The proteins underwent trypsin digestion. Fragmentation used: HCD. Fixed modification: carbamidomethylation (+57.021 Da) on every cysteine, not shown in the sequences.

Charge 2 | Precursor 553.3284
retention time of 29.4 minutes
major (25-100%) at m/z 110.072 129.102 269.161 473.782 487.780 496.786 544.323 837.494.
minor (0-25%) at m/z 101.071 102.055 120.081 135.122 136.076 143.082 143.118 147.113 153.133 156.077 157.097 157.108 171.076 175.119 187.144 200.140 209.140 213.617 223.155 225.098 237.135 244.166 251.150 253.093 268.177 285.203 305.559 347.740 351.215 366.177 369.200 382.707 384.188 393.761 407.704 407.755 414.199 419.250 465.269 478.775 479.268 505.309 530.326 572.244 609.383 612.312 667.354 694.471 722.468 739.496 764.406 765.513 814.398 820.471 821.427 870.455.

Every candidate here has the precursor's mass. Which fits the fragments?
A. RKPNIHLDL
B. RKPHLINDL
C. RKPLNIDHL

C, namely RKPLNIDHL.

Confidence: confident
What each peak is:
  110.072 imm(H)
  225.098 internal DH-CO
  251.150 y2-H2O
  253.093 internal DH
  268.177 b2-NH3
  269.161 y2
  285.203 b2
  366.177 y3-H2O
  384.188 y3
  419.250 b7++
  478.775 b8-H2O++
  487.780 b8++
  544.323 precursor-H2O++
  609.383 b5
  694.471 a6
  722.468 b6
  820.471 b7-NH3
  837.494 b7